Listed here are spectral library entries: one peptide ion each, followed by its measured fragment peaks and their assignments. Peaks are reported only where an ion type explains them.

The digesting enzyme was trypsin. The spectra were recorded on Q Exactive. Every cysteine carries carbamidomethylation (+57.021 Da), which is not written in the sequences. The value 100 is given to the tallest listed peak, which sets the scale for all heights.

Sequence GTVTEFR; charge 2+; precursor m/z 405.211
131.081 -> 79 (a(2)),
158.092 -> 4 (y(1)-NH3),
159.076 -> 42 (b(2)),
173.128 -> 7 (int. TV-CO),
175.119 -> 17 (y(1)),
201.123 -> 6 (int. TV),
231.097 -> 2 (int. TE),
258.144 -> 1 (b(3)),
305.160 -> 12 (y(2)-NH3),
322.186 -> 52 (y(2)),
451.229 -> 19 (y(3)),
552.276 -> 100 (y(4)),
633.335 -> 3 (y(5)-H2O),
651.344 -> 74 (y(5))
Match confidence: 99%

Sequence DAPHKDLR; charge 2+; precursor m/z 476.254
159.077 -> 17 (a(2)),
175.119 -> 16 (y(1)),
187.071 -> 2 (b(2)),
207.124 -> 6 (int. PH-CO),
235.119 -> 22 (int. PH),
288.203 -> 100 (y(2)),
334.695 -> 33 (y(5)++),
381.189 -> 2 (int. HKD),
383.221 -> 56 (y(6)++),
403.229 -> 6 (y(3)),
418.740 -> 5 (y(7)++),
478.241 -> 12 (int. PHKD),
531.324 -> 26 (y(4)),
664.304 -> 8 (b(6)),
668.384 -> 23 (y(5)),
765.438 -> 17 (y(6))
Match confidence: 99%

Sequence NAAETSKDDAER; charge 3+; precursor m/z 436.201
158.092 -> 76 (a(2)),
173.092 -> 23 (int. AE-CO),
175.119 -> 58 (y(1)),
201.087 -> 10 (int. AE),
367.175 -> 11 (y(6)++),
375.199 -> 41 (y(3)),
410.694 -> 26 (y(7)++),
461.217 -> 61 (y(8)++),
490.225 -> 24 (y(4)),
516.732 -> 76 (y(9)-H2O++),
561.254 -> 58 (y(10)++),
596.772 -> 10 (y(11)++),
605.253 -> 100 (y(5)),
733.347 -> 18 (y(6)),
820.376 -> 20 (y(7)),
921.425 -> 26 (y(8))
Match confidence: 99%

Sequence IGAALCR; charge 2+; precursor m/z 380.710
143.118 -> 6 (a(2)),
158.093 -> 1 (y(1)-NH3),
171.113 -> 19 (b(2)),
175.119 -> 12 (y(1)),
200.103 -> 2 (int. GAA),
242.151 -> 3 (b(3)),
313.186 -> 1 (b(4)),
318.123 -> 9 (y(2)-NH3),
335.150 -> 4 (y(2)),
431.208 -> 1 (y(3)-NH3),
448.234 -> 11 (y(3)),
519.271 -> 16 (y(4)),
590.308 -> 23 (y(5)),
630.301 -> 3 (y(6)-NH3),
647.330 -> 100 (y(6))
Match confidence: 99%